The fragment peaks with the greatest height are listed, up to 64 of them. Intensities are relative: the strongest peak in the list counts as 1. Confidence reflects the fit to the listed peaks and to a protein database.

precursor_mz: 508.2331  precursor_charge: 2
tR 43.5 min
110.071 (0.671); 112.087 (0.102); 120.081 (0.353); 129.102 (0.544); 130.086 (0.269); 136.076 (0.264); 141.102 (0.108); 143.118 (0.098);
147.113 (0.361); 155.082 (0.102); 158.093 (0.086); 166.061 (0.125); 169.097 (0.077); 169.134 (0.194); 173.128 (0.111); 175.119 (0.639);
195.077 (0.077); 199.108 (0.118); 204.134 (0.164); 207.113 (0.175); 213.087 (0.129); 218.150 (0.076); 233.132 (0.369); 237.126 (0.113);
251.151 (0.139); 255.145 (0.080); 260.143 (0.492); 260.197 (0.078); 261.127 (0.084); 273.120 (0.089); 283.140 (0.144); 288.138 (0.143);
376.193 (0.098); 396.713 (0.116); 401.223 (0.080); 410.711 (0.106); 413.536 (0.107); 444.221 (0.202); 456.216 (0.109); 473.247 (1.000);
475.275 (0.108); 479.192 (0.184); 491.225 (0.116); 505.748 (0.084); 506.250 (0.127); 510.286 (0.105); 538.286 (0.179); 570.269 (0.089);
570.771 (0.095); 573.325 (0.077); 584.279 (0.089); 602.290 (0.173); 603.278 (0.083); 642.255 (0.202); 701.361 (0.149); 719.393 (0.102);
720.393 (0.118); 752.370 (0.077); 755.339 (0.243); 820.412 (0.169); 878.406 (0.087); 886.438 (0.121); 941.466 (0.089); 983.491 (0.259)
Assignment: M[Oxidation]IIYC[Carbamidomethyl]DGK
How sure: 99%
Modified residues: oxidation on M1 and carbamidomethylation on C5
Chemical formula: C43H70N10O14S2
Theoretical neutral mass: 1014.4514 Da
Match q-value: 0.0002
Protein match: Branched-chain-amino-acid aminotransferase (ilvE, A0A857DHK8)
Organism: Dehalobacter restrictus
Order not fixed by the main ion series: M1-I2, C5-D6
Ion assignments:
mz,ion
129.102,y1-H2O
233.132,a2
147.113,y1
130.086,y1-NH3
136.076,immonium Y
755.339,y6
642.255,y5
479.192,y4
204.134,y2
261.127,b2

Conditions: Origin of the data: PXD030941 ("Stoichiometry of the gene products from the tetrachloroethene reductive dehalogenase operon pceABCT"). Taxon: Dehalobacter restrictus. Protease for the digest: trypsin. Recorded with HCD fragmentation (instrument: Orbitrap Exploris 480).